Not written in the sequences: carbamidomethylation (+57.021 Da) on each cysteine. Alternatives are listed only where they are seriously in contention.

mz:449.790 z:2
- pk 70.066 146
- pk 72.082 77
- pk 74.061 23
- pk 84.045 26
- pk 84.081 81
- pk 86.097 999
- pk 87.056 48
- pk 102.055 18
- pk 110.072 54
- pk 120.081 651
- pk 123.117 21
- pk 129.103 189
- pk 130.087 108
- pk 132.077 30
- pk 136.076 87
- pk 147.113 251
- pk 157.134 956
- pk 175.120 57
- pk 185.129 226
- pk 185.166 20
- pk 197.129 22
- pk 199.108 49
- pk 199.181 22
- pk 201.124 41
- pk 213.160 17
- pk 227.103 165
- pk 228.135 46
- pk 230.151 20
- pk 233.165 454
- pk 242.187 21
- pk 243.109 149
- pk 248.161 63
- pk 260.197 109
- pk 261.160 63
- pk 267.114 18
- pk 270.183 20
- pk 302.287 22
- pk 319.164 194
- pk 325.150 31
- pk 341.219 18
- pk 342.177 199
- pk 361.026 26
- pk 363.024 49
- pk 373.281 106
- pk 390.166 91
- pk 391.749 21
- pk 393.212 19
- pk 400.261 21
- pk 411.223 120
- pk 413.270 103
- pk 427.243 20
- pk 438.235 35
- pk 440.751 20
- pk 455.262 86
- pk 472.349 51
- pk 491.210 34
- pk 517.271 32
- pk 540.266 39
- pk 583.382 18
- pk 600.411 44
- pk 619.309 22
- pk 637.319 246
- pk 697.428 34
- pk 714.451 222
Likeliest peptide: ALNQVILK
Confidence: confident, 99%
Formula: C41H75N11O11 | Theoretical neutral mass: 897.5648 Da | Share of listed intensity explained: 56% | Bond coverage: 6 of 7 | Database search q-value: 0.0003 | From protein: ATP synthase subunit b, chloroplastic (atpF, D1J795) | Residues the ladder does not order: A1-L2
Matched peaks:
147.113,y1
260.197,y2
373.281,y3
472.349,y4
600.411,y5
714.451,y6
185.129,b2
129.103,y1-H2O
130.087,y1-NH3
242.187,y2-H2O
583.382,y5-NH3
697.428,y6-NH3
157.134,a2
185.166,internal VI-CO
213.160,internal VI
228.135,internal LN
243.109,internal NQ
341.219,internal QVI
342.177,internal NQV
455.262,internal LNQV
72.082,imm(V)
84.045,imm(Q-NH3)
84.081,imm(K-NH3)
86.097,imm(L/I)
87.056,imm(N)

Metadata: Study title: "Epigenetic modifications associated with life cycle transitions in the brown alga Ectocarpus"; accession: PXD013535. The analysed material came from Ectocarpus siliculosus. Sample conditions: strain: Ec32; material: histones from isolated nuclei; extract: acid-extracted histones, SDS-PAGE gel band, protease digest. Protease used: trypsin. Spectra from Q Exactive HF-X, fragmentation method HCD.